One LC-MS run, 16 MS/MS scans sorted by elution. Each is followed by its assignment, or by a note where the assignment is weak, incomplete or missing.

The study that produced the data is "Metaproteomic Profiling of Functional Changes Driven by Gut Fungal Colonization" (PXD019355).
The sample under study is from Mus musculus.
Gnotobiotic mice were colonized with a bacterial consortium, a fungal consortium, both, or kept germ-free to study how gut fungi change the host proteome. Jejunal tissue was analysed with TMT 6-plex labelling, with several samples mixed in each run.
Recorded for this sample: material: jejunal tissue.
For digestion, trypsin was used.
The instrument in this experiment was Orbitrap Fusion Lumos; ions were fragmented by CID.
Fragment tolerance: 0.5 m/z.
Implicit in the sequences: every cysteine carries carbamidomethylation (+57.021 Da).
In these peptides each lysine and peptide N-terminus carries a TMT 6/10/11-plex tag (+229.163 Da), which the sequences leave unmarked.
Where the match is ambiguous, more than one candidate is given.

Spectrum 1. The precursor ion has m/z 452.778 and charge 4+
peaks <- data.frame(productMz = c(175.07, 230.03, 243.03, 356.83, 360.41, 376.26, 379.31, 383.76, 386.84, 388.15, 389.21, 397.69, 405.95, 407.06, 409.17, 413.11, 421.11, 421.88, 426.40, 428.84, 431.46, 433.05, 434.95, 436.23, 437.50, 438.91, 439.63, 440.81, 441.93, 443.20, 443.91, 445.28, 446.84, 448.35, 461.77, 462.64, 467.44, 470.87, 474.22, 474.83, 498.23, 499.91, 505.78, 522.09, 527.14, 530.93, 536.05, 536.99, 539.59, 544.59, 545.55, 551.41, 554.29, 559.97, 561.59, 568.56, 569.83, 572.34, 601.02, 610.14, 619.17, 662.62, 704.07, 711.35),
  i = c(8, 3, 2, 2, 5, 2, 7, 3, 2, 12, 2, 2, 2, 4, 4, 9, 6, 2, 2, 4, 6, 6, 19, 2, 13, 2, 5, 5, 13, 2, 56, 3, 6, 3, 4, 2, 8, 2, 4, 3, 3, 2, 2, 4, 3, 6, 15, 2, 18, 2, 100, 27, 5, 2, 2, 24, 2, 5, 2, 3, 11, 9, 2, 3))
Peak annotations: no assignments
Best match: unidentified

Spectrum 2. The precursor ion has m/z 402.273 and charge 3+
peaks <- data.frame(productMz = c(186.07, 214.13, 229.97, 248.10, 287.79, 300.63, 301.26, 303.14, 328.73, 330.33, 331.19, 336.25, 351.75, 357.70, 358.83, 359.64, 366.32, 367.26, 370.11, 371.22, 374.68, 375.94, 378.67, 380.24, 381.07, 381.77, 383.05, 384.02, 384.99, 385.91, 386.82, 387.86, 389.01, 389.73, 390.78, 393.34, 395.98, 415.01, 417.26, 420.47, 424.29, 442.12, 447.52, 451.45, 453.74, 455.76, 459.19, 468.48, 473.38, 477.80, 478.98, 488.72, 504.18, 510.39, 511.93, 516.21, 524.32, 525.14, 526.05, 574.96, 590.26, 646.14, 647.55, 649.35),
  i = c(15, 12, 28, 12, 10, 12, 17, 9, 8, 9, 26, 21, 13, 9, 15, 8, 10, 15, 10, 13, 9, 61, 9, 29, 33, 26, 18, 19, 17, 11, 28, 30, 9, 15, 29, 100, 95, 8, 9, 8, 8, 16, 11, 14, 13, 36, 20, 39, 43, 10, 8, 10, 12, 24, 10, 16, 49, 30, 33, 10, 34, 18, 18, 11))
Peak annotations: no assignments
Best match: not identified

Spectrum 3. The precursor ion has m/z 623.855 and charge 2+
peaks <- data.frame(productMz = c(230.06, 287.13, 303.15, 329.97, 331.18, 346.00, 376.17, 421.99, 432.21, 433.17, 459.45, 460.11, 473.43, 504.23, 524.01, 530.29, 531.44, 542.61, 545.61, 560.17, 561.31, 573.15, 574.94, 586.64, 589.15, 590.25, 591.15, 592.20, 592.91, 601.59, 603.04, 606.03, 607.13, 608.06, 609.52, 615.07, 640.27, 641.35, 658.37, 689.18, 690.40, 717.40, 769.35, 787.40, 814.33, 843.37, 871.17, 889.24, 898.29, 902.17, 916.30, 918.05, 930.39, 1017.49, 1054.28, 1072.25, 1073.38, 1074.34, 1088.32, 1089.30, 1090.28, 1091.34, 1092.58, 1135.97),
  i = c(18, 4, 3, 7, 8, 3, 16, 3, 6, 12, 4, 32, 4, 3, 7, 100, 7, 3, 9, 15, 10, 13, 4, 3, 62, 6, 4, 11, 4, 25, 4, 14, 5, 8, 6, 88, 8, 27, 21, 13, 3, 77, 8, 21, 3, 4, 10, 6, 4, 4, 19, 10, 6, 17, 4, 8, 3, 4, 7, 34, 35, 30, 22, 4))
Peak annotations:
303.15	a1
331.18	b1
376.17	y1
432.21	a2
433.17	y2
460.11	b2
530.29	y3
531.44	y3 isotope
589.15	b3
590.25	b3 isotope
615.07	p-H2O 2+
640.27	y4-H2O
641.35	y4-NH3
658.37	y4
689.18	a4
717.40	b4
769.35	y5-H2O
787.40	y5
814.33	b5
843.37	a6
871.17	b6
898.29	y6-H2O
916.30	y6
Best match: TEEQPGK
Confidence: 0.99
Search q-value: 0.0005

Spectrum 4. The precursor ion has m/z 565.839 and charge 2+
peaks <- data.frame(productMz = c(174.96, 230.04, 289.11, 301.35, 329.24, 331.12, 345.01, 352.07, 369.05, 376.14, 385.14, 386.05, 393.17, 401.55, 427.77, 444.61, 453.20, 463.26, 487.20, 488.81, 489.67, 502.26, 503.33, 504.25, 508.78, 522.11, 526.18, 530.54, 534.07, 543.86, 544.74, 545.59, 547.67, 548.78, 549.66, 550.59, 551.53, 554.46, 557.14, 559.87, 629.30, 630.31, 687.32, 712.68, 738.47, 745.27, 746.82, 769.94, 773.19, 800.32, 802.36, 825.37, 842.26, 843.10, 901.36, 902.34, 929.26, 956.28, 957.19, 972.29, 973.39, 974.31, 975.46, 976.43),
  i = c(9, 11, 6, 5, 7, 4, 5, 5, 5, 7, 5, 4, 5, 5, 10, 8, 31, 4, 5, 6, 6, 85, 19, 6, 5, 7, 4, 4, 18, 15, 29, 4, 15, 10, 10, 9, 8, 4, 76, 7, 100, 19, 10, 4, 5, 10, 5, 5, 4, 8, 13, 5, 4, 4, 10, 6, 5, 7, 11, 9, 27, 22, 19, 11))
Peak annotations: no assignments
Best match: unknown

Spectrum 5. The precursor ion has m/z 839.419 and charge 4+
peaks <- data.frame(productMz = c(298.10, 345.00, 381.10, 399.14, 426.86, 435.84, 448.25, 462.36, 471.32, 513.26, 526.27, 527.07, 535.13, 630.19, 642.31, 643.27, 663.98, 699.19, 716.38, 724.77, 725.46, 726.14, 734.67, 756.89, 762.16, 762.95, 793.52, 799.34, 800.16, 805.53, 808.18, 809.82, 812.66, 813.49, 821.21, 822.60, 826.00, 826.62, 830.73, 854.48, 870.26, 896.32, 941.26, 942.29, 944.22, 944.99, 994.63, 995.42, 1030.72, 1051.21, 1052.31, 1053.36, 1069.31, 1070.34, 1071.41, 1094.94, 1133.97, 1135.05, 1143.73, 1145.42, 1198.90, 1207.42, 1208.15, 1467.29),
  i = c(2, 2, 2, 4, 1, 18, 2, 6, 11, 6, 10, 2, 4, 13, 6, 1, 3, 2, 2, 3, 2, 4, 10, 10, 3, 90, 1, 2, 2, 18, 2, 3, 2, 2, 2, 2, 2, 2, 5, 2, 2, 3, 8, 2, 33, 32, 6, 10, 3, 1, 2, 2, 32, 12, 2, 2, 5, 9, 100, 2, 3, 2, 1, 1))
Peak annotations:
435.84	b7 2+
471.32	b8 2+
513.26	b3
630.19	y13 3+
642.31	b4
643.27	b4 isotope
663.98	y14 3+
716.38	y4-H2O
725.46	b13-H2O 2+
734.67	b13 2+ or y4
756.89	y17-H2O 3+
762.95	y17 3+
805.53	y18 3+
809.82	y10 2+
941.26	b8
942.29	b8 isotope
944.22	y13 2+
995.42	y14 2+
1030.72	y15 2+
1069.31	b9
1070.34	b9 isotope
1135.05	y17-NH3 2+ or y17-H2O 2+
1143.73	y17 2+
Best match: DPAEGNGAQPEATPGDGDKPEETQEK
Confidence: 0.99
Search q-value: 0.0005

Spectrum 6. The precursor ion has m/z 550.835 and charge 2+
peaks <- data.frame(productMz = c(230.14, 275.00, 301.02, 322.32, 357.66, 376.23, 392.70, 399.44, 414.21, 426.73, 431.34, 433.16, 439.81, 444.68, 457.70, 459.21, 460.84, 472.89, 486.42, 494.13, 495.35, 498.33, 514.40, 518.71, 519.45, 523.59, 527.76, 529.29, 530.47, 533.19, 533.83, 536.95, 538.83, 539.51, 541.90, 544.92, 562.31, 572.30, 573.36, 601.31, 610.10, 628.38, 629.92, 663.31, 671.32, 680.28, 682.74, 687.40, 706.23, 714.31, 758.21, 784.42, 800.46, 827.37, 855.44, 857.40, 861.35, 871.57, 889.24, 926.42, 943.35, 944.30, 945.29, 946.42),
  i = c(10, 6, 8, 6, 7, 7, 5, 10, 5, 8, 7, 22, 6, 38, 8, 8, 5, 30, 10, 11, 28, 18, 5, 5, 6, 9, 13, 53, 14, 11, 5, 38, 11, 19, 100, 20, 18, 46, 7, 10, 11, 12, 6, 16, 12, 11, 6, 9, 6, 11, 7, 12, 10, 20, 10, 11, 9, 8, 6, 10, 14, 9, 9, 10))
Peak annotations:
301.02	b1
414.21	b2
529.29	b3
530.47	b3 isotope
541.90	p-H2O 2+
572.30	y6
573.36	y6 isotope
671.32	b5
687.40	y7
784.42	b6
800.46	y8
855.44	b7
926.42	b8
Best match: AIDAALAAR
Confidence: 0.85
Next best: other, probability 0.15
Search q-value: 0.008

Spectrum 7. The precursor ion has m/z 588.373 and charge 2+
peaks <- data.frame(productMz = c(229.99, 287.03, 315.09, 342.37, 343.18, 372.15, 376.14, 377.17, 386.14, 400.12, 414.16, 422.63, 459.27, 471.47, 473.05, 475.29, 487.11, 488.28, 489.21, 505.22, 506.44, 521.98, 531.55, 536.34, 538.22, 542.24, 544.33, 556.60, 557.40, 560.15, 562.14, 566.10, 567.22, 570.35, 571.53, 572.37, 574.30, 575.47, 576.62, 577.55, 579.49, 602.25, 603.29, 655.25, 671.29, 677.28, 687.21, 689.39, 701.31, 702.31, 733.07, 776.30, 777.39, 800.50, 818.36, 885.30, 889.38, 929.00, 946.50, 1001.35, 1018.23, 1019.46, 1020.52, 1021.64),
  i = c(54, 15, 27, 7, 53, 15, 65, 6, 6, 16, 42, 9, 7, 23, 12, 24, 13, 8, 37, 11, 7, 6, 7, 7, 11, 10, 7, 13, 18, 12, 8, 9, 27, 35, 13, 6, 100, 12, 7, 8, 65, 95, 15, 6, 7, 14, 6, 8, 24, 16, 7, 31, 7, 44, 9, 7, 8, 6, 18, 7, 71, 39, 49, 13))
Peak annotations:
287.03	b1
376.14	y1
377.17	y1 isotope
459.27	a3
487.11	b3
489.21	y2
574.30	b4
575.47	b4 isotope
579.49	p-H2O 2+
602.25	y3
603.29	y3 isotope
671.29	y4-H2O
687.21	b5
689.39	y4
800.50	b6
818.36	y5
889.38	y6
Best match: GAESLLK
Confidence: 0.95
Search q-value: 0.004

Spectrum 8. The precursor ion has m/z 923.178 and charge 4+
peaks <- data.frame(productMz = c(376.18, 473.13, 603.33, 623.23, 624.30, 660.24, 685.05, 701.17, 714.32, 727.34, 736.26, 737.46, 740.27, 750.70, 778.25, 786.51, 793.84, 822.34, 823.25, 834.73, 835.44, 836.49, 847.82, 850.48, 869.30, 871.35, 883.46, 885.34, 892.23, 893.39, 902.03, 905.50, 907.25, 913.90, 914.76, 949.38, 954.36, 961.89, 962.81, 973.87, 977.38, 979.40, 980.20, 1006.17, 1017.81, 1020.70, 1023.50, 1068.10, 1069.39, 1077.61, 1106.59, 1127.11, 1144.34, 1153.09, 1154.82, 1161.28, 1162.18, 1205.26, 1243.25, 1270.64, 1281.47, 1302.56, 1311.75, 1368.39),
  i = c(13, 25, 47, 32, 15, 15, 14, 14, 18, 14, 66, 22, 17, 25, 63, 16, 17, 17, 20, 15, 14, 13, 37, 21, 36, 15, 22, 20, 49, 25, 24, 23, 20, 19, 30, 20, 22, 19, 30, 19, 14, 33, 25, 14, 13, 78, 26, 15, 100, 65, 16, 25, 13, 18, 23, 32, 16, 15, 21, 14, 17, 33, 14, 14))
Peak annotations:
376.18	y1
603.33	b9 2+
623.23	y3
624.30	y3 isotope
736.26	y4
737.46	y4 isotope
793.84	y12 2+
835.44	y5
1161.28	y18 2+
1243.25	y19 2+
1368.39	b10 or b22-H2O 2+
Best match: LATSCSLNEYGECQCTSYGTQNTVICSK
Confidence: 0.90
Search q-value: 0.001

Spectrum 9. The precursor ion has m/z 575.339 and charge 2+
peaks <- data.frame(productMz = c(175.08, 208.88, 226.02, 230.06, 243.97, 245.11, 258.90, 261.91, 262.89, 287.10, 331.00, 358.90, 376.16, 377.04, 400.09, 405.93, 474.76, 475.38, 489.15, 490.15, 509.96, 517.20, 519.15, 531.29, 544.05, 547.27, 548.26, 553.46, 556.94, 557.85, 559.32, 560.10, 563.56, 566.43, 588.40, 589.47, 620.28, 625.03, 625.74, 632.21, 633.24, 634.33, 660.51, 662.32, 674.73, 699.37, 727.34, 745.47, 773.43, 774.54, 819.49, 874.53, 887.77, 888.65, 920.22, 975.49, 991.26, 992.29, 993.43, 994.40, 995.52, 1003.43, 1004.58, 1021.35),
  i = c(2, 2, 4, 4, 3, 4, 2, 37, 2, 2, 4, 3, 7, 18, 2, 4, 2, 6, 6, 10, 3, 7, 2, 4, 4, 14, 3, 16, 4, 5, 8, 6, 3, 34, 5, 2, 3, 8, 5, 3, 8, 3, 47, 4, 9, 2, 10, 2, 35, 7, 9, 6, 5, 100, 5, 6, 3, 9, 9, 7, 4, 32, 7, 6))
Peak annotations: no assignments
Best match: unknown

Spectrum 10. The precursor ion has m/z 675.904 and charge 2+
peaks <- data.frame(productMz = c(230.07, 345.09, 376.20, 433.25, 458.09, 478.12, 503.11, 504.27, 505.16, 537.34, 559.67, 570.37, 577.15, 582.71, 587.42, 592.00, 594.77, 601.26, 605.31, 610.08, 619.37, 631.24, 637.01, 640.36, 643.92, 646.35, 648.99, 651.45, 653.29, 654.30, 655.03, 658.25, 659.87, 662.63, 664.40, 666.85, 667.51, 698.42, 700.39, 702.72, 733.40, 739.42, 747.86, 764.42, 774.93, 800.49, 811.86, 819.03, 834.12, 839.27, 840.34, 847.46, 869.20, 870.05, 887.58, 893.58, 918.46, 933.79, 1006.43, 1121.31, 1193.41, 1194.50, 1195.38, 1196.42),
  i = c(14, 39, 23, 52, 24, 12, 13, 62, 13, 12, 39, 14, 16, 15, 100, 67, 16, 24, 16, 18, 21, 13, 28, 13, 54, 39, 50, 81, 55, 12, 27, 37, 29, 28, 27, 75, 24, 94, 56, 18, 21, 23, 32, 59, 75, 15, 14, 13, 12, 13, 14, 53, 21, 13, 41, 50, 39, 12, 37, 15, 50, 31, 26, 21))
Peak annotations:
345.09	b1
376.20	y1
433.25	y2
458.09	b2
504.27	y3
505.16	y3 isotope
587.42	b3
651.45	y4
666.85	p-H2O 2+
700.39	b4
764.42	y5
847.46	b5
893.58	y6
918.46	b6
1006.43	y7
Best match: DIELFAGK
Confidence: 0.99
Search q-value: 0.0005

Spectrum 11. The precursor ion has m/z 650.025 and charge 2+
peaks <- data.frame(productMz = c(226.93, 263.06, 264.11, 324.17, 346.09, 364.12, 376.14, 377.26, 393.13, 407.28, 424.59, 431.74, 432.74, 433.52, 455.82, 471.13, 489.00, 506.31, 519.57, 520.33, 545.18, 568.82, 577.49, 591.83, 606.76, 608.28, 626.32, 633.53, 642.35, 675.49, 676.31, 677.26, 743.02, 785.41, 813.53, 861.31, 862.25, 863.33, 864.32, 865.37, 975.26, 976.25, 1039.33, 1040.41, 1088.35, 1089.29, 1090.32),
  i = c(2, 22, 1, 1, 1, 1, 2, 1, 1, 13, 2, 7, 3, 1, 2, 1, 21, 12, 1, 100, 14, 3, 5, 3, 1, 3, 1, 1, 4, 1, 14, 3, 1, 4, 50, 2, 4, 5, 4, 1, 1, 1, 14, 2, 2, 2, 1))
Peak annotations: no assignments
Best match: no peptide assigned

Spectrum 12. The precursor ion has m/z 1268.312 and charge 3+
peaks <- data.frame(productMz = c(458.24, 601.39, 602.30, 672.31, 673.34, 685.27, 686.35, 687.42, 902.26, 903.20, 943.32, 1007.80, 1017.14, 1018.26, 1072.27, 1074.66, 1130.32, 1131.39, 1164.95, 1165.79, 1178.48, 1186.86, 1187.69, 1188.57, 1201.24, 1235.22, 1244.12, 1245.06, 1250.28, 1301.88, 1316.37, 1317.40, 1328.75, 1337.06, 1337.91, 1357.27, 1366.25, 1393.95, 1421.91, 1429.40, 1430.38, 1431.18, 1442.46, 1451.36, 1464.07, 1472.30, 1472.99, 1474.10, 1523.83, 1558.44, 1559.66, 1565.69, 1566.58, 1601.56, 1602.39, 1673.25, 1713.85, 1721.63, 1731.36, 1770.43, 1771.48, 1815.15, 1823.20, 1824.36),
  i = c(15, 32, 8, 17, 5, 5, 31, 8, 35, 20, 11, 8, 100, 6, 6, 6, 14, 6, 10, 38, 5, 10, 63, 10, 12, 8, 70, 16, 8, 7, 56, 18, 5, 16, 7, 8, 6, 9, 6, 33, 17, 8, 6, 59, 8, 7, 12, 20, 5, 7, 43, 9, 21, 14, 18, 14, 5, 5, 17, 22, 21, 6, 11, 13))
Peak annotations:
458.24	b2
601.39	y3
602.30	y3 isotope
672.31	y4
673.34	y4 isotope
686.35	b4
687.42	b4 isotope
902.26	y6
903.20	y6 isotope
943.32	b7
1007.80	y14-H2O 2+
1017.14	y14 2+ or y7
1072.27	b8
1074.66	y15 2+
1130.32	y8
1131.39	y8 isotope
1165.79	b17 2+
1178.48	y17-H2O 2+
1187.69	y17 2+
1201.24	b9
1235.22	y18-H2O 2+
1244.12	y18 2+
1301.88	y19 2+
1316.37	b10
1317.40	b10 isotope
1337.06	b20 2+
1357.27	y20-H2O 2+
1366.25	y20 2+
1393.95	b21 2+
1429.40	b11
1430.38	b11 isotope
1451.36	b22 2+
1523.83	y23 2+
1559.66	y24 2+
1566.58	b24 2+
1601.56	b25 2+
1673.25	y26 2+
1721.63	y27-H2O 2+
1770.43	b14
1771.48	b14 isotope
Best match: IDLDAGEEEDIPEDSKDTIEIDTEAPQK
Confidence: 0.99
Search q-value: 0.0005

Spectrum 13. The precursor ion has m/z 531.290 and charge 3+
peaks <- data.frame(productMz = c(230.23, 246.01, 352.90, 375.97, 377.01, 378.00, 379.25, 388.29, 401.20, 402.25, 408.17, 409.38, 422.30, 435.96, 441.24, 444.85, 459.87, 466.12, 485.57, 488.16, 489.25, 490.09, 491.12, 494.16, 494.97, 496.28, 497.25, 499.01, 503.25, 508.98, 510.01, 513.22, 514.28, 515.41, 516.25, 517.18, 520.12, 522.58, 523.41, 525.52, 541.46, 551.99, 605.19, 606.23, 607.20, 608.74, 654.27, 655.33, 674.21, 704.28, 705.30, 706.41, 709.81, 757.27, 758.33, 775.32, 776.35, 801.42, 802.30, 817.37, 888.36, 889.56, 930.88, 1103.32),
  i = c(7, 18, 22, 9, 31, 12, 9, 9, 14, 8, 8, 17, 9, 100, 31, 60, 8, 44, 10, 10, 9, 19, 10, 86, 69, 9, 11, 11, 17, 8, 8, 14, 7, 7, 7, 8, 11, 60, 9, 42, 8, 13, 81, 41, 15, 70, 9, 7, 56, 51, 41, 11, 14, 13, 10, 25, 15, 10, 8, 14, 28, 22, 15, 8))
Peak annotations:
246.01	y2
352.90	y6 2+
377.01	y3
409.38	y7 2+
444.85	b6 2+
459.87	y8 2+
490.09	y4
494.16	b7 2+
517.18	a3
525.52	p-H2O 3+
551.99	b8 2+
605.19	y5
606.23	y5 isotope
608.74	b9 2+
674.21	b4
704.28	y6
709.81	b11 2+
757.27	b5-H2O
775.32	b5
776.35	b5 isotope
817.37	y7
888.36	b6
Best match: LSDETLVDIMAR
Confidence: 0.99
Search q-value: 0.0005

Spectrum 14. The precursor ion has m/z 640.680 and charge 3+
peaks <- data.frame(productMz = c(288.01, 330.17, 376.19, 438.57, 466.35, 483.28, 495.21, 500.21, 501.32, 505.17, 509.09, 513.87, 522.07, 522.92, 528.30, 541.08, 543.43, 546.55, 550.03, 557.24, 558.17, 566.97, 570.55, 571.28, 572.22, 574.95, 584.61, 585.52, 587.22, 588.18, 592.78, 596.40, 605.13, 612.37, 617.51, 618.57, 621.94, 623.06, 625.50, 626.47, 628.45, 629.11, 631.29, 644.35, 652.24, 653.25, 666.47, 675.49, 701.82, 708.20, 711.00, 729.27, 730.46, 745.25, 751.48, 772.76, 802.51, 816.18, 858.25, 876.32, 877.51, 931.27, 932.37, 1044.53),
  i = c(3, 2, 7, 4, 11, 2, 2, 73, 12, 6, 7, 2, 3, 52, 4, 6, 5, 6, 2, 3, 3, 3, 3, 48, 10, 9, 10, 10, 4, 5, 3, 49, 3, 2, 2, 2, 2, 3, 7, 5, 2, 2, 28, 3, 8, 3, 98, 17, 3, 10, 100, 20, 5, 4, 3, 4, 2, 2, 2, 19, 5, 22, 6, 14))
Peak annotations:
466.35	b7 2+
495.21	y9 2+
500.21	y4
501.32	y4 isotope
522.92	b8 2+
571.28	y5
572.22	y5 isotope
588.18	y11 2+
596.40	b9 2+
631.29	b10-H2O 2+ or b10-NH3 2+
644.35	b4
666.47	b11-H2O 2+
675.49	b11 2+
711.00	b12 2+
729.27	y7
730.46	y7 isotope
802.51	b6
876.32	y8
877.51	y8 isotope
931.27	b7
932.37	b7 isotope
1044.53	b8
Best match: IDSVTGEIFSAAPLDR
Confidence: 0.99
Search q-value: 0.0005

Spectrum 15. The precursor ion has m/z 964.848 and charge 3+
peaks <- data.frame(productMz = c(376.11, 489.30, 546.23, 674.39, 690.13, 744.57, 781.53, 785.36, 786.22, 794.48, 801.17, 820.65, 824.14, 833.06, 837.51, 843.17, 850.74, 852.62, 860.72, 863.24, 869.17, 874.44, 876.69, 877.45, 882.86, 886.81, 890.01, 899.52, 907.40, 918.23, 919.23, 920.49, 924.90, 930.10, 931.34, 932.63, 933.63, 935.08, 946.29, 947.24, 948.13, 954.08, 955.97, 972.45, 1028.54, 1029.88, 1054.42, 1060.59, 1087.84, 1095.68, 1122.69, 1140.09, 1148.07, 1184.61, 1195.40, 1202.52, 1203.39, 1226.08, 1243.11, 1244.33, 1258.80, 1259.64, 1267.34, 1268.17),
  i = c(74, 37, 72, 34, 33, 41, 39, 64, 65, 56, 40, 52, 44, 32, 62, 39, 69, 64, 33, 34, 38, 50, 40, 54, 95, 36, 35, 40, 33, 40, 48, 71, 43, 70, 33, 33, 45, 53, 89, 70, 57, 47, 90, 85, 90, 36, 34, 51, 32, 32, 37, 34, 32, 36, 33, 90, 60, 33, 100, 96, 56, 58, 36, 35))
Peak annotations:
376.11	y1
489.30	y2
546.23	y3
674.39	y4
785.36	b5
820.65	b12 2+
837.51	y5
1028.54	b16 2+
1054.42	y16 2+
1202.52	b19 2+
Best match: SNPAWWSGQPIWLTAMYQGLK
Confidence: 0.90
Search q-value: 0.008

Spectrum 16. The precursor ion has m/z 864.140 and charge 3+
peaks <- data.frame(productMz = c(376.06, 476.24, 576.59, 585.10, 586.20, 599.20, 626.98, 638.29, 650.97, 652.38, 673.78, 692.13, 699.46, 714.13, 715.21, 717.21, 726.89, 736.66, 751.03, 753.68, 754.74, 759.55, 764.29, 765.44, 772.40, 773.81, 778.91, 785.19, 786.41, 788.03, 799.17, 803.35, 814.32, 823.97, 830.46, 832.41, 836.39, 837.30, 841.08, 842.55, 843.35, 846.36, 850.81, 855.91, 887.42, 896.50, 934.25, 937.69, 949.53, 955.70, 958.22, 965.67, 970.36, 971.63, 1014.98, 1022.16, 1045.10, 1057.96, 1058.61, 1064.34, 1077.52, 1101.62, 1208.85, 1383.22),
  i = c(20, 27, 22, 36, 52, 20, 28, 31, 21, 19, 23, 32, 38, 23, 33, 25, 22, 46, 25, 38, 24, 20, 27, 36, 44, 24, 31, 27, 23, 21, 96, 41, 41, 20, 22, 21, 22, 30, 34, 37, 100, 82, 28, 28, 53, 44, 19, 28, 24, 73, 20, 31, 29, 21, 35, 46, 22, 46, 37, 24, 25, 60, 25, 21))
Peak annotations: no assignments
Best match: no confident match